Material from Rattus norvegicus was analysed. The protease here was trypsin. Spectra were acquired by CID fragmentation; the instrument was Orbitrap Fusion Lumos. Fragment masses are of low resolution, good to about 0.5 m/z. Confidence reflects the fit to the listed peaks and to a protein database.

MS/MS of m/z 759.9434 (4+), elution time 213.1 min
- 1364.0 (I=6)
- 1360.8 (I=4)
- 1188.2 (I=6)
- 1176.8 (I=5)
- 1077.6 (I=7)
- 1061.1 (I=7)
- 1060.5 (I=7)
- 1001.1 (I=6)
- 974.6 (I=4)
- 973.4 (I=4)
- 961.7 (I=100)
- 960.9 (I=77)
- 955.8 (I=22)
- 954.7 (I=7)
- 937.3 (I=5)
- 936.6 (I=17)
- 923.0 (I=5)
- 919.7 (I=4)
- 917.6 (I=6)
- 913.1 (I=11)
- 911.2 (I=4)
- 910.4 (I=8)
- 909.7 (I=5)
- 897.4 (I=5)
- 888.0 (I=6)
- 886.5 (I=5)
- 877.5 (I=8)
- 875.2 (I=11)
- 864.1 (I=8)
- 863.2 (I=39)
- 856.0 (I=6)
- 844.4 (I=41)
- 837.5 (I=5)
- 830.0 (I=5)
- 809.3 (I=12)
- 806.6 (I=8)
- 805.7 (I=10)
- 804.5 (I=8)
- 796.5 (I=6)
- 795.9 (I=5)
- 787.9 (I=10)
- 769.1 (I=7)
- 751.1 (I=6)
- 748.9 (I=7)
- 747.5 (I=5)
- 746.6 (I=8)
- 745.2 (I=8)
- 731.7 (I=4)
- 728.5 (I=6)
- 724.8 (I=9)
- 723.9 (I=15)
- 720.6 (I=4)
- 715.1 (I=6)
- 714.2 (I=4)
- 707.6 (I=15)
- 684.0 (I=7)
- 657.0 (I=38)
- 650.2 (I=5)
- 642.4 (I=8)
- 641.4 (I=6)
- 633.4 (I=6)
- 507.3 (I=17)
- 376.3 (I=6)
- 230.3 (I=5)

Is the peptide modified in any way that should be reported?
Yes, list a TMT 6/10/11-plex tag on the N-terminus, a TMT 6/10/11-plex tag on K9, a TMT 6/10/11-plex tag on K15 and a TMT 6/10/11-plex tag on K18.

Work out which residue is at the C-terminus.
That is lysine (K).

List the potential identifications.
1) [TMT6plex]-AILNYIATK[TMT6plex]YDLYGK[TMT6plex]DMK[TMT6plex], probability 99%

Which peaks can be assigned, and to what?
- 961.7: y4-H2O
- 844.4: b16+++
- 863.2: b11++
- 657.0: y7++
- 507.3: y2
- 707.6: y12+++
- 723.9: b9++
- 875.2: y16+++
- 913.1: y17+++
- 805.7: b10++
- 910.4: b12-H2O++
- 804.5: b5
- 376.3: y1
- 641.4: b4
- 1001.1: b13++
- 917.6: b6
- 795.9: y9++
- 974.6: y10++
- 919.7: b12++

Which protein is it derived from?
Glutathione S-transferase alpha-1 (Gsta1, P00502), residues 70 to 87; number of other genes with the same peptide: 2.